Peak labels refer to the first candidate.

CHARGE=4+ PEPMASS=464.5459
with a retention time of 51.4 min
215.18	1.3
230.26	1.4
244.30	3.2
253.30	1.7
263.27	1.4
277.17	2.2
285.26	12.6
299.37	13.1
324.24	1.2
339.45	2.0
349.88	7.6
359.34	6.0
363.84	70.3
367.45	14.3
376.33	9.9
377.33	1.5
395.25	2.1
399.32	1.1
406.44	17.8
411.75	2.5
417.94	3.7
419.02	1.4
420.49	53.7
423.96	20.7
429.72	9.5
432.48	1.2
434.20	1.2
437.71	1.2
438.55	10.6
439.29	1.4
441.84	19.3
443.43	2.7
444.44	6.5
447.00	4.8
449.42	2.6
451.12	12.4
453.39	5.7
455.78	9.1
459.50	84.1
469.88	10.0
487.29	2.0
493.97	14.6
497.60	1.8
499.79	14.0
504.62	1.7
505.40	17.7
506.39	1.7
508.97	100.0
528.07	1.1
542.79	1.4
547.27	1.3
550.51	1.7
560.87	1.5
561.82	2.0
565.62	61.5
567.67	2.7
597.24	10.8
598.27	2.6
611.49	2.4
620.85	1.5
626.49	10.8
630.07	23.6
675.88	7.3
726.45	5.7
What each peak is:
ion	m/z
b3 2+	299.37
b4 2+	363.84
y2 2+	367.45
y1	376.33
y1 isotope	377.33
b5 2+ or y7 3+	420.49
y3 2+	423.96
y4 2+	459.50
b6 2+	469.88
b7 2+	505.40
y5 2+	508.97
b8 2+	561.82
y6 2+	565.62
b3	597.24
b3 isotope	598.27
y7 2+	630.07
b4	726.45
Best match: (+229.16)-ETHEIVAIK(+229.16)K(+229.16)
Probability correct: 0.99
PTMs: a TMT 6/10/11-plex tag on the N-terminus, a TMT 6/10/11-plex tag on K9 and a TMT 6/10/11-plex tag on K10; Mass error: -0.1 ppm; Cleavages seen: 7 of 9; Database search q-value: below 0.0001; From protein: Cyclin-dependent kinase-like 5 (Cdkl5, Q3UTQ8); Position in protein: 34-43; Taxon: Mus musculus; Observed mass: 1854.154 Da; Stretches of unproven order: E1-H3

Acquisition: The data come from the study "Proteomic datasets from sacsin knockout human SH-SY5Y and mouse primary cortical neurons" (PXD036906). This sample is of Mus musculus origin. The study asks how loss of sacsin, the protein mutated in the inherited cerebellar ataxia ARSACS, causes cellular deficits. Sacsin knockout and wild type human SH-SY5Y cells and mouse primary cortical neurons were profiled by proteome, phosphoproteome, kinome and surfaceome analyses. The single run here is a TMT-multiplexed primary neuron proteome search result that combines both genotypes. Proteolysis was carried out with trypsin. Fragmentation by CID. Fragment tolerance: 0.5 m/z.